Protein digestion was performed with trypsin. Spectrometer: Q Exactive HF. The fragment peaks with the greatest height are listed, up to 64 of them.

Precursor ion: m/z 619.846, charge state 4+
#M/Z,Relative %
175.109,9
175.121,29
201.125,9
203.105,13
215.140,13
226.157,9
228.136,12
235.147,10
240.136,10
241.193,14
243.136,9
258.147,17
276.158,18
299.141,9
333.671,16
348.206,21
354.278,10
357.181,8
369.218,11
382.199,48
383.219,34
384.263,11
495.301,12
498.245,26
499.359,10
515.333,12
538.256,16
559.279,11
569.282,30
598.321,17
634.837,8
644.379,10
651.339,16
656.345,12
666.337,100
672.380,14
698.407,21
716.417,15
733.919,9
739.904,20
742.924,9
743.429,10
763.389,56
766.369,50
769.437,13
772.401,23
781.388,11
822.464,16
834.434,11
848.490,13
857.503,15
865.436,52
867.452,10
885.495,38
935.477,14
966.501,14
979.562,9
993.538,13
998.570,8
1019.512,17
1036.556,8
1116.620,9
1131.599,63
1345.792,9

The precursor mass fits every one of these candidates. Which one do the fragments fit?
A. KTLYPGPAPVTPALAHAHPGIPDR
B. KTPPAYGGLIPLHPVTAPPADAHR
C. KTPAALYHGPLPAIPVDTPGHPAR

B. Matching the b and y ions to the spectrum gives 1 for A, 18 for B and 4 for C.

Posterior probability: 99%
Fragment assignments: y1 = 175.12 | internal VT = 201.13 | internal GGL = 228.14 | y6(2+) = 333.67 | internal PLH = 348.21 | internal PVTA = 369.22 | y7(2+) = 382.20 | y3 = 383.22 | b5 = 495.30 | y4 = 498.25 | y5 = 569.28 | y12(2+) = 634.84 | y6 = 666.34 | y14(2+) = 739.90 | y7 = 763.39 | b8 = 772.40 | y8 = 834.43 | b17-H2O(2+) = 848.49 | b17(2+) = 857.50 | b9 = 885.50 | y9 = 935.48 | b10 = 998.57 | y11 = 1131.60 | b13 = 1345.79